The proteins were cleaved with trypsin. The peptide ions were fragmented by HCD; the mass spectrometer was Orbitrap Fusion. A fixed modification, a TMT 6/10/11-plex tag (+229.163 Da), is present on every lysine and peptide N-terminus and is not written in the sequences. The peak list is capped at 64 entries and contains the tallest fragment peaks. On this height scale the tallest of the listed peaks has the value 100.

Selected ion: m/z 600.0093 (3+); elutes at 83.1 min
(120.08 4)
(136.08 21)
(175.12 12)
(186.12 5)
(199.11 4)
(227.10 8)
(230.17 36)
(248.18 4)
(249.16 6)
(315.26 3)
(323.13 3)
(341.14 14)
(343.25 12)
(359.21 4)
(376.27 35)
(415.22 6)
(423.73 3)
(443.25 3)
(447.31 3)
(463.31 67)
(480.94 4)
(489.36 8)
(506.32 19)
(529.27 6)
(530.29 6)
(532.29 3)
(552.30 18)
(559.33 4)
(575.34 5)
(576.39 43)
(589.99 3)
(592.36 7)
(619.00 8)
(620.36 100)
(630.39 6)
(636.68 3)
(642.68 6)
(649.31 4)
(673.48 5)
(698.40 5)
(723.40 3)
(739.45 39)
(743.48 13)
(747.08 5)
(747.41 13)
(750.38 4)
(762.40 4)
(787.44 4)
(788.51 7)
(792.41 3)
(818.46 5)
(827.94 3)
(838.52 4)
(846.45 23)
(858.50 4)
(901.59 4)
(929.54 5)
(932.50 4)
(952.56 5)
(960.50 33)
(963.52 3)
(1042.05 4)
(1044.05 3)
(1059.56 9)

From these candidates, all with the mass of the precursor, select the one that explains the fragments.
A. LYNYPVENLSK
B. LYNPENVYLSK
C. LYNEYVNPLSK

Answer: B

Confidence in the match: 0.99
Fragment ions: 620.36 b3; 463.31 y2; 576.39 y3; 739.45 y4; 230.17 cleaved tag; 376.27 y1; 960.50 b6; 846.45 b5; 136.08 Imm-Y; 506.32 b2; 341.14 internal-NPE; 343.25 b1; 1059.56 b7; 227.10 internal-PE; 592.36 a3; 952.56 y6; 818.46 a5; 838.52 y5; 199.11 internal-PE-CO; 932.50 a6; 315.26 a1; 323.13 internal-NPE-H2O